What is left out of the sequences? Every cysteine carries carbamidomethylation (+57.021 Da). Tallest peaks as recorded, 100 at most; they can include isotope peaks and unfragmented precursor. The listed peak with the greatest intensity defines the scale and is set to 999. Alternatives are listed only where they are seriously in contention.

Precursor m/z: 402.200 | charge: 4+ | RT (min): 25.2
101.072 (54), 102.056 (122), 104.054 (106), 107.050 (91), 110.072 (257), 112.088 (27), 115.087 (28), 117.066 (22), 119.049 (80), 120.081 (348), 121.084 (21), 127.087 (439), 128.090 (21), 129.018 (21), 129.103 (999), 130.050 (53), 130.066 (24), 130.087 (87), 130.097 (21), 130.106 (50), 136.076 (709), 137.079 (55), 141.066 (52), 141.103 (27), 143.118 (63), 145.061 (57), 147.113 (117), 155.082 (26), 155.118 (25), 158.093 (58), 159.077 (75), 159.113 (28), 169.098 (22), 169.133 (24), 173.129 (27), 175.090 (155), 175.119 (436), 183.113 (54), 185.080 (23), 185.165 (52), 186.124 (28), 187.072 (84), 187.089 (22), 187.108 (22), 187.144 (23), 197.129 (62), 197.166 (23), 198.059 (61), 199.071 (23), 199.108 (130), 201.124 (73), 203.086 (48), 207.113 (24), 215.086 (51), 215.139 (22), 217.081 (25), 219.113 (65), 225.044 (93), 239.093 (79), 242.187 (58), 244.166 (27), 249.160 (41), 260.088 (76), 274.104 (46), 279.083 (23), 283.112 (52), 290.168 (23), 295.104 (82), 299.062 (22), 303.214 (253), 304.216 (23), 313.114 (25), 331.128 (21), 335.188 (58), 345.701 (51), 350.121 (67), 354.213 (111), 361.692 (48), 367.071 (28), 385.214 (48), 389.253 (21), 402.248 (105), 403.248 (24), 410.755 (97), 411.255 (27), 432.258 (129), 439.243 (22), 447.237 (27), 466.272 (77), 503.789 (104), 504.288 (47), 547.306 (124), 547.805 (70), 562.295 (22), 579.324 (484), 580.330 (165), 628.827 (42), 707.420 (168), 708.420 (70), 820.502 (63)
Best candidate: AMM[Oxidation]YSGELKFEKR - likely / SMMYSGELKFEKR - long shot
The evidence is split between these peptides.
Peak annotations under the best match: 175.119: y1 +R; 303.214: y2 +K; 432.258: y3 +E; 579.324: y4 +F; 290.168: y4²⁺; 707.420: y5 +K; 354.213: y5²⁺; 820.502: y6 +L; 410.755: y6²⁺; 503.789: y8²⁺ +GE; 547.306: y9²⁺ +S; 628.827: y10²⁺ +Y; 203.086: b2 +AM; 350.121: b3 +M[Oxidation]; 158.093: y1-NH3; 562.295: y4-NH3; 345.701: y5-NH3²⁺; 466.272: y7-H2O²⁺; 175.090: a2; 117.066: int SG-CO; 145.061: int SG; 159.077: int GE-CO; 187.072: int GE; 242.187: int LK; 274.104: int SGE; 279.083: int MM[Oxidation]; 389.253: int LKF; 102.056: Imm-E; 104.054: Imm-M; 112.088: Imm-R-NH3; 120.081: Imm-F; 136.076: Imm-Y; 121.084: Imm-F+i; 137.079: Imm-Y+i; 304.216: y2+i; 411.255: y6²⁺+i; 504.288: y8²⁺+i; 547.805: y9²⁺+i; 580.330: y4+i; 708.420: y5+i

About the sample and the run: The sample originates from Homo sapiens. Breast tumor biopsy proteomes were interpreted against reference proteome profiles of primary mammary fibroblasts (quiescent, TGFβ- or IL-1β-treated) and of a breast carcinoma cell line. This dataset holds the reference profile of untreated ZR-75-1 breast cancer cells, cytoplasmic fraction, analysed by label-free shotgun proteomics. Sample conditions: strain: ZR-75-1; material: cultured breast cancer cells; health: breast carcinoma cell line; method: label-free LC-MS/MS, Q Exactive. Digest: trypsin. Fragmentation mode: HCD.